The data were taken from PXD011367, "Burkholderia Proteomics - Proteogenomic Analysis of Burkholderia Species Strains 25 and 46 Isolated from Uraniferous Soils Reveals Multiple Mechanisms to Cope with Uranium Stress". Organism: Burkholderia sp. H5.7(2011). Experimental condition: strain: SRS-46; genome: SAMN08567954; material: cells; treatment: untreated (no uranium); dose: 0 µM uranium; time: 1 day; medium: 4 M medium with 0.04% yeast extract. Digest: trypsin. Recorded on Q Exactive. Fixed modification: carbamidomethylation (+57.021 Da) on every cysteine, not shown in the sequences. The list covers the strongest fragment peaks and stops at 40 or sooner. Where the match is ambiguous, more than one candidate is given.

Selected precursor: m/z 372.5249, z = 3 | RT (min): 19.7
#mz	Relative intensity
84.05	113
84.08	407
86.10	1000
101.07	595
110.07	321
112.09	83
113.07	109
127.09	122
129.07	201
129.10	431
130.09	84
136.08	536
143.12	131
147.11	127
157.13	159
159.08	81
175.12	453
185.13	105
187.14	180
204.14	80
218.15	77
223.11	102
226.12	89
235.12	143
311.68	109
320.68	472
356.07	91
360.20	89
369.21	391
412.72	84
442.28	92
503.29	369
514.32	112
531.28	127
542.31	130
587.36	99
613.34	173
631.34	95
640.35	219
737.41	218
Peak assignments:
84.05	imm Q-17
86.10	imm L/I
101.07	a2
110.07	imm H
112.09	imm R-17
129.07	b2
136.08	imm Y
175.12	y1
235.12	internal-PH
311.68	y5-18^2
320.68	y5^2
360.20	y6-18^2
369.21	y6^2
412.72	y7^2
503.29	y4
640.35	y5
737.41	y6
Hits:
1. GAYSPHSQIR (confidence 99%)
Error: +0.8 ppm; Intensity explained: 63%; Measured neutral mass: 1114.553 Da; Order not fixed by the main ion series: G1-A2, S7-I9